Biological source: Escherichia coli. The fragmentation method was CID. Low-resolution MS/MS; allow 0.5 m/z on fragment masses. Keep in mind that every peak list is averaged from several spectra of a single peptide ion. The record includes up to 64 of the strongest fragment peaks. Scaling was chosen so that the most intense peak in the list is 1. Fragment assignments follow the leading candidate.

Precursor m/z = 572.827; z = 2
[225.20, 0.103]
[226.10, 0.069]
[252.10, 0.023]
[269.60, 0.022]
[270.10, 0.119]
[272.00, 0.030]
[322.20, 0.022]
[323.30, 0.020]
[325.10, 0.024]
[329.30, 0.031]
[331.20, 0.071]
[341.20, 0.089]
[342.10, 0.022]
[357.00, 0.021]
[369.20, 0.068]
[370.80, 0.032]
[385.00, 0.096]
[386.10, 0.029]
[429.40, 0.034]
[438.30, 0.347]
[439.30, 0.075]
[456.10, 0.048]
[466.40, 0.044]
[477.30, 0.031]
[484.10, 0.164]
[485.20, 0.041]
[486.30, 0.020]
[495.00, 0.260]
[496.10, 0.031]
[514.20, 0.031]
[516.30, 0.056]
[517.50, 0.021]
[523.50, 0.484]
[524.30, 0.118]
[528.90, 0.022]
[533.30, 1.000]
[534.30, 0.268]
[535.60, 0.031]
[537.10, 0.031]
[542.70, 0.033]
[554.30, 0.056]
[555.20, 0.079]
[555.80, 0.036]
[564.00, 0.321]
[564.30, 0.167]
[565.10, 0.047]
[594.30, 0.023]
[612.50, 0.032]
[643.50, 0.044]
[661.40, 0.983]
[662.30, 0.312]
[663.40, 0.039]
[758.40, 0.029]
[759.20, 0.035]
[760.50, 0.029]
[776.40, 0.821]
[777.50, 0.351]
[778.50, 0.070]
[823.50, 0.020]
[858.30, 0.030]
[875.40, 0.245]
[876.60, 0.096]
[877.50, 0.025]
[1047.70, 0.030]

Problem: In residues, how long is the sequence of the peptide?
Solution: The peptide is 10 residues long.

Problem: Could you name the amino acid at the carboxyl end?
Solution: R (arginine).

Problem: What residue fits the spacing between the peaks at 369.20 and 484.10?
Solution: Gap of 114.90 observed, consistent with residue mass 115.03 for aspartate (D).

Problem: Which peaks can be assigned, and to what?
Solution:
* 252.10 = b3-H2O
* 270.10 = b3
* 322.20 = y2
* 331.20 = y5++
* 341.20 = a4
* 369.20 = b4
* 438.30 = y7++
* 484.10 = b5
* 485.20 = b5 isotope
* 495.00 = y8++
* 516.30 = y4-NH3
* 523.50 = y9++
* 533.30 = y4
* 534.30 = y4 isotope
* 564.00 = p-H2O++
* 594.30 = b6-H2O
* 661.40 = y5
* 662.30 = y5 isotope
* 758.40 = y6-H2O
* 776.40 = y6
* 777.50 = y6 isotope
* 823.50 = b8
* 875.40 = y7
* 876.60 = y7 isotope

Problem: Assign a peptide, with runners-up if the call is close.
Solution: VGLVDKPNFR, 99%

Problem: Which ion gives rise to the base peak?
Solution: m/z 533.30 corresponds to y4, i.e. the last 4 residues (PNFR), charge 1+.

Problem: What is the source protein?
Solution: Undecaprenyl-phosphate alpha-N-acetylglucosaminyl 1-phosphate transferase (wecA, P0AC78), residues 31 to 40.

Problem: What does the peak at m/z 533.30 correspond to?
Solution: m/z 533.30 is labelled y4, which refers to the last 4 residues (PNFR), charge 1+.

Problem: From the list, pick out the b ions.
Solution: b3, b4, b5 and b8.